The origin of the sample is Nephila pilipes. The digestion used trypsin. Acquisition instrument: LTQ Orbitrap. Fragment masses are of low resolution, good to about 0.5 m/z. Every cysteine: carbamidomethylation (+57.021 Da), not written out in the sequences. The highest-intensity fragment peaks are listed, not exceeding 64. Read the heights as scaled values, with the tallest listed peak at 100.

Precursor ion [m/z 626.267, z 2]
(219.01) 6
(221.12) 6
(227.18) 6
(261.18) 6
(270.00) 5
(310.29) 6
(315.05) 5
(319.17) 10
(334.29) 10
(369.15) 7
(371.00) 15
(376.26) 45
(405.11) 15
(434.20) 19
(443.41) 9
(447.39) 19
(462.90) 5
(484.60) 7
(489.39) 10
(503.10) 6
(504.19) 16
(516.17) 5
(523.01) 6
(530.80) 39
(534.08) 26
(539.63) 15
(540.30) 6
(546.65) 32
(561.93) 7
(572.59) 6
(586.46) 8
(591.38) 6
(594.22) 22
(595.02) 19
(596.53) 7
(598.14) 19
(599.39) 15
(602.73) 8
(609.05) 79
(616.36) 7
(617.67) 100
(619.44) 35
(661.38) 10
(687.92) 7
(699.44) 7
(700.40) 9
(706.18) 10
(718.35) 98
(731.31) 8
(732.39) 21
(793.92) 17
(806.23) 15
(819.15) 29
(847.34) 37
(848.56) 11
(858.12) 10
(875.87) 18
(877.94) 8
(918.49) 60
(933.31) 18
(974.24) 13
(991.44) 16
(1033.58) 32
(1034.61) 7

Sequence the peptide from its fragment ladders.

Converting the precursor at m/z 626.267 (2+) to neutral mass gives 1250.519 Da.

Series: y; read from: C-terminus; start: water plus a proton (19.018):
y 319.17: +300.15 = a gap, perhaps H + Y, or N + W
y 376.26: +57.09 = G
y 489.39: +113.13 = L/I
y 661.38: +171.99 = a gap, perhaps A + T, or D + G
y 718.35: +56.97 = G
y 847.34: +128.99 = E
y 918.49: +71.15 = A
y 1033.58: +115.09 = D
End of the y ladder to MH+: 217.95 = a gap, perhaps A + F, or A + M(+15.99), or M + S

b-ion ladder, read starting at the N-terminus, from a single proton (1.007):
b2 219.01: +218.00 = a gap, perhaps A + F, or A + M(+15.99), or M + S
b3 334.29: +115.28 = D
b4 405.11: +70.82 = A
b5 534.08: +128.97 = E
b6 591.38: +57.30 = G
b7 706.18: +114.80 = D
b 933.31: +227.13 = a gap, perhaps A + R, or K/Q + V, or L/I + N
The gap from the last b ion to the whole peptide (MH+, less water) is 300.21, which corresponds to a gap, perhaps H + Y, or N + W

Joining the ladders at b 706.18 and y 489.39: 56.96 = G

So far the sequence reads <gap 218.00>DAEGDGLG<gap 300.15>, with masses in place of the unread parts. Read L as L or I.

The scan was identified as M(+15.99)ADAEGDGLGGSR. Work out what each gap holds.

M(+15.99)A weighs 218.073, for the gap of 218.00.
GSR weighs 300.155, for the gap of 300.15.
Total: 1250.520 Da calculated, 1250.519 Da from the precursor.

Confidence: 0.99
Annotation:
219.01 b2
319.17 y3
334.29 b3
376.26 y4
405.11 b4
489.39 y5
516.17 b5-H2O
534.08 b5
591.38 b6
617.67 parent-H2O++
661.38 y7
700.40 y8-H2O
706.18 b7
718.35 y8
847.34 y9
918.49 y10
933.31 b10
1033.58 y11
1034.61 y11 isotope